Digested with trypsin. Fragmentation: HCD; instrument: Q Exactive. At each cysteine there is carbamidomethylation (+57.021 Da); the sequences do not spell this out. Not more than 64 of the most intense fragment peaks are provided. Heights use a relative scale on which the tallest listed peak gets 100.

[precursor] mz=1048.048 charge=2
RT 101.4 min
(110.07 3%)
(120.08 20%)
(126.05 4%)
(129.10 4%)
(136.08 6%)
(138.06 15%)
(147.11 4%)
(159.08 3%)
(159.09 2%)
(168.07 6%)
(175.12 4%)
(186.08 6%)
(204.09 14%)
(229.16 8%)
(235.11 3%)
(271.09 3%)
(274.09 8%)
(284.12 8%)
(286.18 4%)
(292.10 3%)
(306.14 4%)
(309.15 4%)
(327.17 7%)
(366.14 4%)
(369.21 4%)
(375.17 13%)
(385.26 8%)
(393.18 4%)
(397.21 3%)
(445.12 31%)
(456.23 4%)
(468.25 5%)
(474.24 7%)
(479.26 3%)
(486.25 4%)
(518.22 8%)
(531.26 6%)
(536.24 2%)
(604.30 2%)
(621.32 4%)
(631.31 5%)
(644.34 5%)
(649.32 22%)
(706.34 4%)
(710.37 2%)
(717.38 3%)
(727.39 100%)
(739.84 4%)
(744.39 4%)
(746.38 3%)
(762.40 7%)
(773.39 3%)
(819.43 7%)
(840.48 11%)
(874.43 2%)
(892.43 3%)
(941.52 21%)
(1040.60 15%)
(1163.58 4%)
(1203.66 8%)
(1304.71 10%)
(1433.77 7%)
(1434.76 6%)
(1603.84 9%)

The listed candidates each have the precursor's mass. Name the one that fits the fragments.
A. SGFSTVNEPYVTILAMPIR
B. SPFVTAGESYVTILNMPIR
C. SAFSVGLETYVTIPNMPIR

C fits best.

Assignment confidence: high
Assignments:
m/z 120.08: immonium F
m/z 136.08: immonium Y
m/z 159.08: b2
m/z 175.12: y1
m/z 235.11: FS internal
m/z 306.14: b3
m/z 375.17: b4-H2O
m/z 385.26: y3
m/z 393.18: b4
m/z 456.23: IPNM internal
m/z 474.24: b5-H2O
m/z 531.26: b6-H2O
m/z 644.34: b7-H2O
m/z 710.37: y6-NH3
m/z 717.38: y12 2+
m/z 727.39: y6
m/z 773.39: b8-H2O
m/z 840.48: y7
m/z 874.43: b9-H2O
m/z 941.52: y8
m/z 1040.60: y9
m/z 1203.66: y10
m/z 1304.71: y11